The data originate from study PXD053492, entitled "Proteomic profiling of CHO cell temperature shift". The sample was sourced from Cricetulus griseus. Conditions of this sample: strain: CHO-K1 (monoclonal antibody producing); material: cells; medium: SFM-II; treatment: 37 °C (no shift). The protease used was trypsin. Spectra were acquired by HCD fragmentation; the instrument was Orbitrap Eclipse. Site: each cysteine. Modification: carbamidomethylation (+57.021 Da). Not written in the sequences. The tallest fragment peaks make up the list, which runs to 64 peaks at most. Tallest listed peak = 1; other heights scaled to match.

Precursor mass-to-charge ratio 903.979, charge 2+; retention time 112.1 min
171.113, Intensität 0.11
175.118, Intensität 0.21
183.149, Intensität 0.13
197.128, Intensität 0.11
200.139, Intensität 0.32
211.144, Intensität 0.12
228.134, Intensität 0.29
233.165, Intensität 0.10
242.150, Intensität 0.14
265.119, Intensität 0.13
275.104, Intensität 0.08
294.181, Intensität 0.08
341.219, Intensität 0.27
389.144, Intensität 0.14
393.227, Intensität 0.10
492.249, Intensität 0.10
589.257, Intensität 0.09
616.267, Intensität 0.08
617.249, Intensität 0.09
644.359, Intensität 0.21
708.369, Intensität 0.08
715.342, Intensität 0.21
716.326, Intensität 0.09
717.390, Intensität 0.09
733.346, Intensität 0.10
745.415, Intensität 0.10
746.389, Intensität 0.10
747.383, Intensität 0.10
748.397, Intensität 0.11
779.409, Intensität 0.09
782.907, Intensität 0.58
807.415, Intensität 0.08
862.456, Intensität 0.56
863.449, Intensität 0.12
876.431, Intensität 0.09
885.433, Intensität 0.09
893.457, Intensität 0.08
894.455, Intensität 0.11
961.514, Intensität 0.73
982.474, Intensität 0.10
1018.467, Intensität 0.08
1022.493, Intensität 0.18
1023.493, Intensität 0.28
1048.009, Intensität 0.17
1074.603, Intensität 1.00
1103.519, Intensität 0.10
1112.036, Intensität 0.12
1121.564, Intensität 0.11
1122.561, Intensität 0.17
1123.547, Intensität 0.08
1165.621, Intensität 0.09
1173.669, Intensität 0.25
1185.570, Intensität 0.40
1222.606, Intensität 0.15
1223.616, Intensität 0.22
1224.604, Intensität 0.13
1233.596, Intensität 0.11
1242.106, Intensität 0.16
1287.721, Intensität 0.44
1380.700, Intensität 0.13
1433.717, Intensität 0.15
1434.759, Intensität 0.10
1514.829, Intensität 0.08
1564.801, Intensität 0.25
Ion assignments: 175.118 y1 +R, 393.227 y3 +AF, 748.397 y7, 862.456 y8 +N, 961.514 y9 +V, 1074.603 y10 +L, 1173.669 y11 +V, 1287.721 y12 +N, 644.359 y12^2+, 1514.829 y15 +GGL, 733.346 b7, 275.104 b2-H2O, 389.144 b4-H2O, 616.267 b6-H2O, 617.249 b6-NH3, 715.342 b7-H2O, 716.326 b7-NH3, 265.119 a2, 171.113 internal-GL, 200.139 internal-LN-CO, 228.134 internal-LN, 242.150 internal-AGI
Leading candidate: EYGGLNVLVNNAGIAFR
Confidence in the match: 99%
Could also be: none
Monoisotopic mass: 1805.9424 Da; Backbone bonds with an ion: 9 of 16; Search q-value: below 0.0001; Organism: Cricetulus griseus; Measured neutral mass: 1805.943 Da